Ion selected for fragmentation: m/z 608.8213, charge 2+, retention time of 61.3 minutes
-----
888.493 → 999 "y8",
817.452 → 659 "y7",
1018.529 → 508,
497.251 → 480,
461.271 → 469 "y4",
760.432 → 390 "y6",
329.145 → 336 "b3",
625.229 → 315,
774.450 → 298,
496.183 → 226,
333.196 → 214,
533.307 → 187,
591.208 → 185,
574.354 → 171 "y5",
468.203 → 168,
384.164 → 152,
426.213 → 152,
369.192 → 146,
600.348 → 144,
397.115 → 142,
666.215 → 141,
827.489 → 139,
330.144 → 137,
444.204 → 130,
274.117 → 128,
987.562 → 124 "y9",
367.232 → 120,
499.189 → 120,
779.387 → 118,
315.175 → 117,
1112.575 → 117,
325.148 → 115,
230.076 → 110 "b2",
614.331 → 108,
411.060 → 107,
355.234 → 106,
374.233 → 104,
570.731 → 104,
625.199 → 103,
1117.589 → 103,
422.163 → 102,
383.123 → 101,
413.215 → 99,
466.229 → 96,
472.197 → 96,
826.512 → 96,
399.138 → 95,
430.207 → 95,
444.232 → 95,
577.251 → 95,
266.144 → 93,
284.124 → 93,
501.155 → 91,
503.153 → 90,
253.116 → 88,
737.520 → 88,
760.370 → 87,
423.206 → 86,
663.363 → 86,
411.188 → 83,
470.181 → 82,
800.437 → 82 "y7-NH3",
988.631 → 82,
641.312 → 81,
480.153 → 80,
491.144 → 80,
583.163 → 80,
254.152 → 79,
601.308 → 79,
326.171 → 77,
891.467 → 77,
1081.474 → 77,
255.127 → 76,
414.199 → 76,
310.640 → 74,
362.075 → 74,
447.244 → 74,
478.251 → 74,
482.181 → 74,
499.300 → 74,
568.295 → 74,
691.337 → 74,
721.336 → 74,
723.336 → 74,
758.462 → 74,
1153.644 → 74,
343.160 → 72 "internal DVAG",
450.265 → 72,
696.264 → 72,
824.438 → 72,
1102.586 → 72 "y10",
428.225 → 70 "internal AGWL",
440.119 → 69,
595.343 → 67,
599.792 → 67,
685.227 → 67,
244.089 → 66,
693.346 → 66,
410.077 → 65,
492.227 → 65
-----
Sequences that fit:
1. NDVAGWLSINK | 99%
Modified residues: none | Chemical formula: C54H85N15O17 | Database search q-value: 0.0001

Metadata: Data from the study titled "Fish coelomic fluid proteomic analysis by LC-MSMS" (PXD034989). The protein sample was treated with trypsin for digestion. Source instrument: timsTOF Pro.